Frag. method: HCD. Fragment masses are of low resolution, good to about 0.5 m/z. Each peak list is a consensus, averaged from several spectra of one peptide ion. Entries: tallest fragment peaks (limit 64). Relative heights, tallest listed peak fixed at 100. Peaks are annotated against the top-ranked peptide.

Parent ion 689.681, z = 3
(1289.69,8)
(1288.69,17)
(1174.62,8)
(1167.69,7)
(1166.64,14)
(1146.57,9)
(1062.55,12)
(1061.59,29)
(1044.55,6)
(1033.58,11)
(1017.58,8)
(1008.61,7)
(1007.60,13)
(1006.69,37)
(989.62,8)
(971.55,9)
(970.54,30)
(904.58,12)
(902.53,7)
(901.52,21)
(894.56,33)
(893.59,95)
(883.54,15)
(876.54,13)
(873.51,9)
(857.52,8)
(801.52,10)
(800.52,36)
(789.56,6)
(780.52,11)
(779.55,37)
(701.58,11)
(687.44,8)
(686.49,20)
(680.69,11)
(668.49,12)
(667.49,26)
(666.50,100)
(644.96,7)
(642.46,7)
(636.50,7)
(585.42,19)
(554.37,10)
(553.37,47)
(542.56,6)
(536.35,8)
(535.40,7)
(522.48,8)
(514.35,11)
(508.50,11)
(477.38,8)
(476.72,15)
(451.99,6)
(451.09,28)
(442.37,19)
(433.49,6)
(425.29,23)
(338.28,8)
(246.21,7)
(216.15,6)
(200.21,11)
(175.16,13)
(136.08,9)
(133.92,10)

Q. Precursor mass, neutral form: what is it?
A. 2066.021 Da, found by subtracting 1.00728 from the m/z and multiplying the difference by 3.

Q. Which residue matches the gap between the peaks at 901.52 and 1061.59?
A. Measured gap 160.07 versus residue mass 160.03: a match to cysteine (C) with carbamidomethylation.

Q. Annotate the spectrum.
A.
136.08  imm(Y)
175.16  y1
338.28  y2
425.29  y3
442.37  b8-H2O²⁺
514.35  b4
522.48  b9-H2O²⁺
535.40  y4-H2O
536.35  y4-NH3
553.37  y4
554.37  y4 13C
585.42  b5
644.96  b11²⁺
666.50  y5
667.49  y5 13C
686.49  b6
687.44  b6 13C
701.58  b12²⁺
779.55  y6
780.52  y6 13C
800.52  b7
801.52  b7 13C
876.54  y7-NH3
883.54  b8-H2O
893.59  y7
894.56  y7 13C
901.52  b8
902.53  b8 13C
989.62  y8-NH3
1006.69  y8
1007.60  y8 13C
1044.55  b9-NH3
1061.59  b9
1062.55  b9 13C
1166.64  y9
1167.69  y9 13C
1174.62  b10
1288.69  b11
1289.69  b11 13C

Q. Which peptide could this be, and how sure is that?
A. IRDEATNTC(cam)INILQSYR (prob. 0.99)

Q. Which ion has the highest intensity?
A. The peak at m/z 666.50 belongs to y5, i.e. the last 5 residues (LQSYR), charge 1+.

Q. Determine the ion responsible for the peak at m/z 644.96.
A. m/z 644.96 is identified as b11²⁺, representing the first 11 residues (IRDEATNTCIN), charge 2+.

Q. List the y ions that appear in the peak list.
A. y1, y2, y3, y4, y5, y6, y7, y8 and y9.